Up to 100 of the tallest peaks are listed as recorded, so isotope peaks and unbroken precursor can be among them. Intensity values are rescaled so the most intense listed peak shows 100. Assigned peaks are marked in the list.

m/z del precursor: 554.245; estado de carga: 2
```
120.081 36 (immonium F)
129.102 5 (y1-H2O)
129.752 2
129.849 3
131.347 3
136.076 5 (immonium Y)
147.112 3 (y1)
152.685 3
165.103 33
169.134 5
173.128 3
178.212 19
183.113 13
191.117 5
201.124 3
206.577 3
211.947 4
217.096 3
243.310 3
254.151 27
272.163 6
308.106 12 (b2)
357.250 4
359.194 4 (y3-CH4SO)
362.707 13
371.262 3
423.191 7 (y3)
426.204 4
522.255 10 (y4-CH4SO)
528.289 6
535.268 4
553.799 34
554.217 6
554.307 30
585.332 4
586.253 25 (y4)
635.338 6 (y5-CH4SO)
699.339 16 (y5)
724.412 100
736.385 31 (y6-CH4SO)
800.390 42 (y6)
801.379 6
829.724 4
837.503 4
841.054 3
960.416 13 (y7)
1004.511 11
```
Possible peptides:
1) FC[Carbamidomethyl]TLYM[Oxidation]EK [99%]
Modified residues: carbamidomethylation on C2 and oxidation on M6
Monoisotopic mass: 1106.4777 Da
Cleavages seen: 6 of 7
Precursor neutral mass: 1106.475 Da
Residues the ladder does not order: M6-E7

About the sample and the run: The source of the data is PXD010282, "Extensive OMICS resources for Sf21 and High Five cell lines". Species in the dataset: Spodoptera frugiperda and Trichoplusia ni. Sample details: strain: High Five; material: cells; extract: tryptic peptides, high pH reversed-phase prefractionated; method: MaxQuant Andromeda peak list, HCD FTMS. Digestion of the proteins employed trypsin. Peaks come from MaxQuant's processed lists, in which most multiply charged fragments are given as 1+.